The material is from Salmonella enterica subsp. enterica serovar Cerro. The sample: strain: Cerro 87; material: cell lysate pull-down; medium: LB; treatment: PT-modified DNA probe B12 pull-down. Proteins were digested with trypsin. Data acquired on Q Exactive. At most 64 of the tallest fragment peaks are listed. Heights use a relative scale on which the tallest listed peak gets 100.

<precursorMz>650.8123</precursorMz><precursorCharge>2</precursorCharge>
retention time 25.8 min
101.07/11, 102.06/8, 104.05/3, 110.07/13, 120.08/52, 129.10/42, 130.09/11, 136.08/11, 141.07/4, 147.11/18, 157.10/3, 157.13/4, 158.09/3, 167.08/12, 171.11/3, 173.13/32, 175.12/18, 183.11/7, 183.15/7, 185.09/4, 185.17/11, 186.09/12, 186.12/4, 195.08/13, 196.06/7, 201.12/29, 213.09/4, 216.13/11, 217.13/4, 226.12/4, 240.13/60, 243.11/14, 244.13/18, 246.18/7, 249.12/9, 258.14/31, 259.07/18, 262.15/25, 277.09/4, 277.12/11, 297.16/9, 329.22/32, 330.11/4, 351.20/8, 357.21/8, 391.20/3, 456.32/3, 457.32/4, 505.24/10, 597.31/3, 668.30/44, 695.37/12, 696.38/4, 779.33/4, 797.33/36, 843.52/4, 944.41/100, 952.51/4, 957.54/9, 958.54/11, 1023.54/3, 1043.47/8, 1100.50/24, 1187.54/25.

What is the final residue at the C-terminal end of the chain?
That is arginine (R).

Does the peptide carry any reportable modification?
None to report.

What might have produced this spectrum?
{"ISGVFEYNESR": 0.99}

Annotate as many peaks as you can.
102.06: Imm-E
120.08: Imm-F
129.10: int GV-CO
136.08: Imm-Y
157.10: int GV
158.09: y1-NH3
173.13: a2
175.12: y1
183.11: b2-H2O
201.12: b2
226.12: int SGV-H2O
240.13: b3-H2O
244.13: int SGV
249.12: int FE-CO
258.14: b3
262.15: y2
277.12: int FE
329.22: a4
357.21: b4
391.20: y3
505.24: y4
668.30: y5
779.33: y6-H2O
797.33: y6
944.41: y7
1043.47: y8
1100.50: y9
1187.54: y10